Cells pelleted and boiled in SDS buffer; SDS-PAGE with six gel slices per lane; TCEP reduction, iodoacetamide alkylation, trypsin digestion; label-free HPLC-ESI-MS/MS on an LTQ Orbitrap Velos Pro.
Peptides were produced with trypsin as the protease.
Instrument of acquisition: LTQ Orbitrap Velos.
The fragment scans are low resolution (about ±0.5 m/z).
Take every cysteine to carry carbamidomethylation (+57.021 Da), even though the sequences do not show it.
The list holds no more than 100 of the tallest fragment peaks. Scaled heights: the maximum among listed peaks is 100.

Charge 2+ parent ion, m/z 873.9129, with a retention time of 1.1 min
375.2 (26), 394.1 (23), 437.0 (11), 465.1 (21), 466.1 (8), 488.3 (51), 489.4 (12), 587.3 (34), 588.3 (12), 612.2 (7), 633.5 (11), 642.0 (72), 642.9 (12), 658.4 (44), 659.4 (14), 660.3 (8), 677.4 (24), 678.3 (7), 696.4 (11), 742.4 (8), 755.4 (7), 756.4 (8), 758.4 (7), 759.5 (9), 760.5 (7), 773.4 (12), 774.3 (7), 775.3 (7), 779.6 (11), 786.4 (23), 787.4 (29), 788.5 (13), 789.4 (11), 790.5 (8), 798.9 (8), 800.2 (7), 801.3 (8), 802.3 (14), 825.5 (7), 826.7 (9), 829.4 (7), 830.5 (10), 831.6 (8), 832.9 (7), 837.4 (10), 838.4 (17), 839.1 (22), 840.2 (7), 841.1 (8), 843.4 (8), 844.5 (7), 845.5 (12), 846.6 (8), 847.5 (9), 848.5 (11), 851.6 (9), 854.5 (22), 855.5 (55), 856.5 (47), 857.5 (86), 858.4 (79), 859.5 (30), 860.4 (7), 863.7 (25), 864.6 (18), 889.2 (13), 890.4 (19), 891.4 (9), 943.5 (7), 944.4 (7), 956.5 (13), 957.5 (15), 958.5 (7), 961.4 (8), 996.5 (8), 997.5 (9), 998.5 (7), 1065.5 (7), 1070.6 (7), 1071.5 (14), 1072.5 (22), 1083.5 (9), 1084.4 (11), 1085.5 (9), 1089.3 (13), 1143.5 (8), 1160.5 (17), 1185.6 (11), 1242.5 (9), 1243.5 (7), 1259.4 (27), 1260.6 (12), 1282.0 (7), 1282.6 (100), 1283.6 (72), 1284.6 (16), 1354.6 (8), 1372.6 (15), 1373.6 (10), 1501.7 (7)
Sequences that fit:
* YDDAPS[Formyl]NVAQAVIEAR - 90%
Modified residues: formylation on S6
Theoretical neutral mass: 1745.8220 Da
Precursor mass error: -6.2 ppm
Explained intensity: 48%
Backbone bonds with an ion: 12 of 15
Order taken from the database: Y1-D3, A15-R16
Identified fragments: 375.2 y3, 488.3 y4, 587.3 y5, 658.4 y6, 786.4 y7, 857.5 y8, 956.5 y9, 1070.6 y10, 1185.6 y11, 1282.6 y12, 642.0 y12^2, 677.4 y13^2, 394.1 b3, 465.1 b4, 890.4 b8, 961.4 b9, 1089.3 b10, 1160.5 b11, 1259.4 b12, 1372.6 b13, 1501.7 b14, 1242.5 b12-NH3, 1354.6 b13-H2O, 466.1 b4 iso1, 489.4 y4 iso1, 588.3 y5 iso1, 659.4 y6 iso1, 891.4 b8 iso1, 1243.5 b12-NH3 iso1, 1260.6 b12 iso1, 1283.6 y12 iso1, 1373.6 b13 iso1